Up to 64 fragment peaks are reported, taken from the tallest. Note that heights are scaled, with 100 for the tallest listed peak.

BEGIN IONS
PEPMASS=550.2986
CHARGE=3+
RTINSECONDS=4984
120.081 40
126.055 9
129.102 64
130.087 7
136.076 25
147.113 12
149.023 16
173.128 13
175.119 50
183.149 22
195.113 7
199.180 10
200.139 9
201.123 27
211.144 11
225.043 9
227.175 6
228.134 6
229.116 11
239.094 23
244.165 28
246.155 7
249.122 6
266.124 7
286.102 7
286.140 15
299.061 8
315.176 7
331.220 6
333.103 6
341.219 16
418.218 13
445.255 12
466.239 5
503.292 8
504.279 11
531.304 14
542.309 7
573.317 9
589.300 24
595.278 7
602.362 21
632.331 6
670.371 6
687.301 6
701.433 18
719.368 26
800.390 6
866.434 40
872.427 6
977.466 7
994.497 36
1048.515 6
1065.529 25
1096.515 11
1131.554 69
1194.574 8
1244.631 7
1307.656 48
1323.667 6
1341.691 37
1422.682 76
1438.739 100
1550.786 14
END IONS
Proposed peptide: IPPPIHQFSQTLDR - 0.99
Chemical formula: C75H117N21O21 | Explained intensity: 47% | Protein: 60S ribosomal protein L7a (A0A3Q0KV34) | Protein positions: 101-114 | Species: Schistosoma mansoni
Fragment matches: 120.081 -> immonium F, 175.119 -> y1, 183.149 -> a2, 195.113 -> internal PP, 201.123 -> internal LD-CO, 211.144 -> b2, 229.116 -> internal LD, 266.124 -> internal HQ, 445.255 -> internal PPIH, 504.279 -> y4, 542.309 -> internal PPPIH, 573.317 -> b10^2, 632.331 -> y5, 670.371 -> internal PPPIHQ, 719.368 -> y6, 866.434 -> y7, 977.466 -> y8-NH3, 994.497 -> y8, 1131.554 -> y9, 1244.631 -> y10, 1323.667 -> y11-H2O, 1341.691 -> y11, 1438.739 -> y12
Probably co-isolated: LGDIVVSAVAR, charge 2, m/z 550.33; its peaks: 246.155 -> y2, 286.140 -> b3, 503.292 -> y5, 602.362 -> y6, 701.433 -> y7

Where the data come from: Sample species: Schistosoma mansoni. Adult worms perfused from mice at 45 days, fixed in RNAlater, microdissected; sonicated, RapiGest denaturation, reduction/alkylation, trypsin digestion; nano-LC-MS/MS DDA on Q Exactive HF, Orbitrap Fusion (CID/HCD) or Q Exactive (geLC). Recorded for this sample: material: male head; time: adult, 45 days after mouse infection; sex: male. Digestion protease: trypsin.